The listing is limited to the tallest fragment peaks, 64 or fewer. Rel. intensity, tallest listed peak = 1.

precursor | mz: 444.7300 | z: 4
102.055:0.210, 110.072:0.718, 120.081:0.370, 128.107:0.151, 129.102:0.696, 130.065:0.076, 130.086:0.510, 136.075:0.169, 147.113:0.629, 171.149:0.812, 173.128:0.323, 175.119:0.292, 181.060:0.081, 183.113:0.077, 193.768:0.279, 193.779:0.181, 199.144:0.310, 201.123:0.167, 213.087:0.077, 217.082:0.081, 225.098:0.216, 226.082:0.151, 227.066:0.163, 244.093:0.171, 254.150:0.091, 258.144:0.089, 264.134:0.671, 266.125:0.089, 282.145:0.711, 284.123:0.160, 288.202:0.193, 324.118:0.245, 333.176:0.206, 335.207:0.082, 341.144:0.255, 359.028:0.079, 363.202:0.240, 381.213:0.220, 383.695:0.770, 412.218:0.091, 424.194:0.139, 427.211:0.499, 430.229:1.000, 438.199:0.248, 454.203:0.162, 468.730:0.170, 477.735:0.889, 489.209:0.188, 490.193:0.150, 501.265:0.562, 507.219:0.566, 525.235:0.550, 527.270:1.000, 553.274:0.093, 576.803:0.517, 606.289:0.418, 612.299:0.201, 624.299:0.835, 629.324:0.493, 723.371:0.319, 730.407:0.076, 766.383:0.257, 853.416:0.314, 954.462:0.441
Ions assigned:
imm E 102.055
imm H 110.072
y1-H2O 129.102
y1-NH3 130.086
y1 147.113
int(VV-CO) 171.149
int(VT-CO) 173.128
int(VT-H2O) 183.113
int(VV) 199.144
int(VT) 201.123
int(DP) 213.087
int(SH) 225.098
b2-H2O 226.082
b2-NH3 227.066
b2 244.093
y2-H2O 258.144
int(PPS-H2O) 264.134
int(HQ) 266.125
int(PPS) 282.145
int(PGE) 284.123
b3-NH3 324.118
y3 333.176
b3 341.144
int(PPSV) 381.213
y7²⁺ 383.695
y4-H2O 412.218
int(SHQA) 424.194
y8²⁺ 427.211
y4 430.229
b4 438.199
int(TSHQ) 454.203
y9-H2O²⁺ 468.730
y9²⁺ 477.735
y5 501.265
b5-H2O 507.219
b5 525.235
y10²⁺ 527.270
y11²⁺ 576.803
b6-H2O 606.289
y6-NH3 612.299
b6 624.299
y6 629.324
b7 723.371
y7 766.383
y8 853.416
y9 954.462
Putative peptide: QDPPSVVVTSHQAPGEK [0.99]
Mods: none; Elemental formula: C76H122N22O27; Precursor error: +3.3 ppm; Matched intensity: 86%; Species: Homo sapiens; Order taken from the database: Q1-D2, G15-E16

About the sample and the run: Sample: Homo sapiens. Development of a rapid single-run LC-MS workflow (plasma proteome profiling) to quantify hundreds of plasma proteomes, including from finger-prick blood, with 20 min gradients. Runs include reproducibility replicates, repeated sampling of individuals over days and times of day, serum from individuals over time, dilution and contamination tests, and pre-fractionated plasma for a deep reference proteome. Sample conditions: extract: depleted plasma, basic reversed-phase peptide fraction; fraction: 3. Digestion enzyme: trypsin. Precursor fragmentation: HCD.